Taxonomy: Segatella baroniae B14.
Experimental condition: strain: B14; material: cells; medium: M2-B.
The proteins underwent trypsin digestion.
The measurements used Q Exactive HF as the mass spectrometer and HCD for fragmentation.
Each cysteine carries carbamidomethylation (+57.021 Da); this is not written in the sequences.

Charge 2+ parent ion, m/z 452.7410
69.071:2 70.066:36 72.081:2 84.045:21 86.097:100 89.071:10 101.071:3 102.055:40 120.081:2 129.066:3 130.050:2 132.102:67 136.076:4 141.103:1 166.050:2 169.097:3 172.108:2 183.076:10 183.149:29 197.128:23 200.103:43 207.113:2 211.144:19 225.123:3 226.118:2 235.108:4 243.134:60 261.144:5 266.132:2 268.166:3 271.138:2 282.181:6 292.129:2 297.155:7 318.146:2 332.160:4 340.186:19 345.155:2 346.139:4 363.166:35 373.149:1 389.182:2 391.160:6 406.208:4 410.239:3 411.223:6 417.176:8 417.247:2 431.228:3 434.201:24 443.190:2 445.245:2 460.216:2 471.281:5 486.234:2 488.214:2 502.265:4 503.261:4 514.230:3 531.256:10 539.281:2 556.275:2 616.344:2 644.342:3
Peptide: AQYAPIEL, 99%
Formula: C42H65N9O13 | Precursor mass error: -3.0 ppm | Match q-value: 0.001 | Source protein: Putative immunoreactive 43 kDa antigen PG32 (PBR_2501, D8DZE1) | Precursor neutral mass: 903.467 Da | Termini: one end was not made by the enzyme | Stretches of unproven order: A1-Q2
Fragment matches: 70.066 -> immonium P, 84.045 -> immonium E-H2O, 86.097 -> immonium L/I, 101.071 -> immonium Q, 102.055 -> immonium E, 132.102 -> y1, 136.076 -> immonium Y, 141.103 -> int. AP-CO, 169.097 -> int. AP, 172.108 -> a2, 183.076 -> b2-NH3, 183.149 -> int. PI-CO, 200.103 -> b2, 207.113 -> int. YA-CO, 211.144 -> int. PI, 235.108 -> int. YA, 243.134 -> y2-H2O, 261.144 -> y2, 282.181 -> int. API, 292.129 -> int. QY, 332.160 -> int. YAP, 340.186 -> int. PIE, 345.155 -> b3-H2O, 346.139 -> b3-NH3, 363.166 -> b3, 406.208 -> a4, 411.223 -> int. APIE, 417.176 -> b4-NH3, 434.201 -> b4, 445.245 -> int. YAPI, 460.216 -> int. QYAP, 471.281 -> y4, 503.261 -> a5, 514.230 -> b5-NH3, 531.256 -> b5, 616.344 -> a6, 644.342 -> b6